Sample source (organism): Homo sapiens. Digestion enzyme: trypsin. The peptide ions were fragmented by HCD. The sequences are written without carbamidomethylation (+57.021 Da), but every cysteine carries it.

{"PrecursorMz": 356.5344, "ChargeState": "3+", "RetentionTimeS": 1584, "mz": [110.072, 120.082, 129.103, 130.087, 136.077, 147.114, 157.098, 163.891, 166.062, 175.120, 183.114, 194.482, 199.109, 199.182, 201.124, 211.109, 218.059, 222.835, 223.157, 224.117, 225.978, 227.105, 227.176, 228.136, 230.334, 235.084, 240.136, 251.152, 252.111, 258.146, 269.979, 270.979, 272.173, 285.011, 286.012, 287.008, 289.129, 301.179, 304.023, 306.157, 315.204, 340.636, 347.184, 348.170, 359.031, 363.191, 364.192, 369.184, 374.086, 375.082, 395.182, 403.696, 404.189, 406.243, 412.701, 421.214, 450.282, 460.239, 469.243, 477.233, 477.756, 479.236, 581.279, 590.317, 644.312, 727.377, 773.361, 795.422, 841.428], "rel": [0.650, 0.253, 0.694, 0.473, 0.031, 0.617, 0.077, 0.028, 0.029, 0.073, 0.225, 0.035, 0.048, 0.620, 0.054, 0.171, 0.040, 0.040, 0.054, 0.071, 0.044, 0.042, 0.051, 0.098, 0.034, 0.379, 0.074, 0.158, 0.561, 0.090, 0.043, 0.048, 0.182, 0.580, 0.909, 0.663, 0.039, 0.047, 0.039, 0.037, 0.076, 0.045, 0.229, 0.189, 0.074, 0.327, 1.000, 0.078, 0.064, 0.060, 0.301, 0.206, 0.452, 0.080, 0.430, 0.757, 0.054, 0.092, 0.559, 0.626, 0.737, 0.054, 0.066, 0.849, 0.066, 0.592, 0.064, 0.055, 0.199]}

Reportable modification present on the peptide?
No modification to report.

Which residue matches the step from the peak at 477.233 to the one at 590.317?
The spacing comes out at 113.084. That corresponds to leucine or isoleucine (L/I), residue mass 113.084.

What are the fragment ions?
110.072 (imm H), 129.103 (y1-H2O), 130.087 (y1-NH3), 147.114 (y1), 199.182 (a2), 223.157 (internal HL-CO), 224.117 (internal NH-CO), 227.176 (b2), 228.136 (internal LN), 251.152 (internal HL), 252.111 (internal NH), 258.146 (y2-H2O), 363.191 (y3), 364.192 (y6²⁺), 412.701 (y7-NH3²⁺), 421.214 (y7²⁺), 469.243 (y8-NH3²⁺), 477.233 (y4), 477.756 (y8²⁺), 479.236 (internal NHLN), 590.317 (y5), 727.377 (y6), 841.428 (y7)

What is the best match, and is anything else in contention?
1. LLNHLNSEK [99%]

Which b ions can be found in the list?
b2.

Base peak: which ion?
m/z: 364.192 | Ion: y6²⁺ | Description: the last 6 residues (HLNSEK), charge 2+

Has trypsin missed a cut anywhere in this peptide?
No, none.